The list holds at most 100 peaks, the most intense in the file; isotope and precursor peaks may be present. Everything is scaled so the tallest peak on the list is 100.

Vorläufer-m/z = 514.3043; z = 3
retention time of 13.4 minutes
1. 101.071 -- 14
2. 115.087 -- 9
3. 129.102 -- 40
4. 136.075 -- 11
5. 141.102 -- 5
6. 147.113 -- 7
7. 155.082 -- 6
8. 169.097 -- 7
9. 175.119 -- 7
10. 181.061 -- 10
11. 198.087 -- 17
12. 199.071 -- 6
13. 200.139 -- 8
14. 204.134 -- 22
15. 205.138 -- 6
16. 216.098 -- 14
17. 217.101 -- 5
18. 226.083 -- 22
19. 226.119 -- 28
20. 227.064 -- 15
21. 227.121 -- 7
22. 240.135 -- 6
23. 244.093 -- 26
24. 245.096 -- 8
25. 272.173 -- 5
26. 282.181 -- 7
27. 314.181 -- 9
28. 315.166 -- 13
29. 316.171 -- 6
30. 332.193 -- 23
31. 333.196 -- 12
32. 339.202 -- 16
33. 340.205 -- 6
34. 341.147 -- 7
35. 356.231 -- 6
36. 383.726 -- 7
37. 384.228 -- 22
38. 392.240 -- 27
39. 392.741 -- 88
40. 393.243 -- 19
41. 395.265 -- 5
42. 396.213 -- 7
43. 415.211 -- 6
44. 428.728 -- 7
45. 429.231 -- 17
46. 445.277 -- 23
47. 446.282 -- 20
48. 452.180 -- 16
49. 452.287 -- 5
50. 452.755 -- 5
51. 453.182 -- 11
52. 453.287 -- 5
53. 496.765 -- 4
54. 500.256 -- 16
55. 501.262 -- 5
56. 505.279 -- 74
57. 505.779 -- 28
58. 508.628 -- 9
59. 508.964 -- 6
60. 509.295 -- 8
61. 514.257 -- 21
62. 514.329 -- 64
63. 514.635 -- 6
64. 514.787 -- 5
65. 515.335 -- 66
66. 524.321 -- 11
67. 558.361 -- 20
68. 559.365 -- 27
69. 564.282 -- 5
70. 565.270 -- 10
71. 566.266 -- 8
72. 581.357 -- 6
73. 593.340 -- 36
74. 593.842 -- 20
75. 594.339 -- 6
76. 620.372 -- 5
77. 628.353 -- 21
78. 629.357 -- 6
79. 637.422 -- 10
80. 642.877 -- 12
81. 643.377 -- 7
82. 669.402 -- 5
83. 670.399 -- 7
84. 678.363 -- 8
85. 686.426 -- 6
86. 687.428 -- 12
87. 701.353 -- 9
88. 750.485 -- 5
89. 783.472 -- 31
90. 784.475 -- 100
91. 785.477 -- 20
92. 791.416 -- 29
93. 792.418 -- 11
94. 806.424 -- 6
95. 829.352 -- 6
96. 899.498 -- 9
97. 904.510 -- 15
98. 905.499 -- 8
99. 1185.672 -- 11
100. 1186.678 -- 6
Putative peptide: KQVPAILYKNNPR (0.99)
Chemical formula: C70H117N21O18
Precursor mass error: +1.6 ppm
Stretches of unproven order: K1-Q2, P4-A5
Fragment matches: Imm-Q (101.07) | Imm-Y (136.08) | y1 (175.12) | b2-NH3 (240.14) | y2 (272.17) | internal PAI (282.18) | b3-NH3 (339.20) | b3-NH3 M+1 (340.21) | b3 (356.23) | internal PAIL (395.27) | y6(2+) (396.21) | y7(2+) (452.76) | y4 (500.26) | y4 M+1 (501.26) | p-NH3(3+) (508.63) | p-NH3(3+) M+1 (508.96) | y8(2+) (509.30) | b5 (524.32) | y10(2+) (593.34) | y10(2+) M+1 (593.84) | y10(2+) M+2 (594.34) | b6-NH3 (620.37) | y5 (628.35) | y5 M+1 (629.36) | y11(2+) (642.88) | y11(2+) M+1 (643.38) | b7 (750.49) | y6 (791.42) | y6 M+1 (792.42) | y7 (904.51) | y10 (1185.67) | y10 M+1 (1186.68)
Probably mixed in: QDPQLIQGK/2 at m/z 513.78, with y1 (147.11) | y2 (204.13) | b2 (244.09) | y3 (332.19) | b3 (341.15) | y4 (445.28) | y5 (558.36) | y6 (686.43) | y7 (783.47)

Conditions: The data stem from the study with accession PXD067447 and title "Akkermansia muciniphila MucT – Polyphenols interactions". Taxonomy: Akkermansia muciniphila ATCC BAA-835. Digested with trypsin. The mass spectrometer used was Orbitrap Exploris 480, with HCD as the fragmentation method.